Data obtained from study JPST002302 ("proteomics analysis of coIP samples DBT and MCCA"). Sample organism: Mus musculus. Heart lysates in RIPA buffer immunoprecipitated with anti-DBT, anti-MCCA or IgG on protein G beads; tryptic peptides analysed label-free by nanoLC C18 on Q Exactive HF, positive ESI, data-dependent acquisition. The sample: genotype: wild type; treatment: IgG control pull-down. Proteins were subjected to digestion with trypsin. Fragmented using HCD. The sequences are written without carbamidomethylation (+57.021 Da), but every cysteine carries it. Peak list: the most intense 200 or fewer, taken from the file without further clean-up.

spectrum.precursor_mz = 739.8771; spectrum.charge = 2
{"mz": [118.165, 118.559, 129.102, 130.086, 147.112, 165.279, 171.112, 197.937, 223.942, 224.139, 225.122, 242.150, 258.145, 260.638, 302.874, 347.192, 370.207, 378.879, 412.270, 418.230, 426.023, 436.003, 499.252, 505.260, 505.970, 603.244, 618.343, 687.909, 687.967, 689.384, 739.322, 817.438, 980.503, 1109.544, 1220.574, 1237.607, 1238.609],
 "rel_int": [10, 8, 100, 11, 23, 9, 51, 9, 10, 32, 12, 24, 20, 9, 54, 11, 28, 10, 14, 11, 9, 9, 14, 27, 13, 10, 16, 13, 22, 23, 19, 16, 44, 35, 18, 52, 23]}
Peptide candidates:
1. [+42.0106]-AKQEYQALSAAEK (0.80)
2. AK[+42.0106]QEYQALSAAEK (0.05)
Positional isomers that this scan does not fully resolve.
From protein: Small ribosomal subunit protein mS27 (Mrps27, Q8BK72); Position in protein: 401-413; Taxon: Mus musculus; Precursor neutral mass: 1477.740 Da
Ion assignments for the first candidate:
mz,ion
147.112,y1 +K
347.192,y3 +AE
418.230,y4 +A
505.260,y5 +S
618.343,y6 +L
689.384,y7 +A
817.438,y8 +Q
980.503,y9 +Y
1109.544,y10 +E
1237.607,y11 +Q
242.150,b2 +[+42.0106]-AK
370.207,b3 +Q
499.252,b4 +E
129.102,y1-18
130.086,y1-17
258.145,y2-18
1220.574,y11-17
224.139,b2-18
225.122,b2-17
1238.609,y11 iso1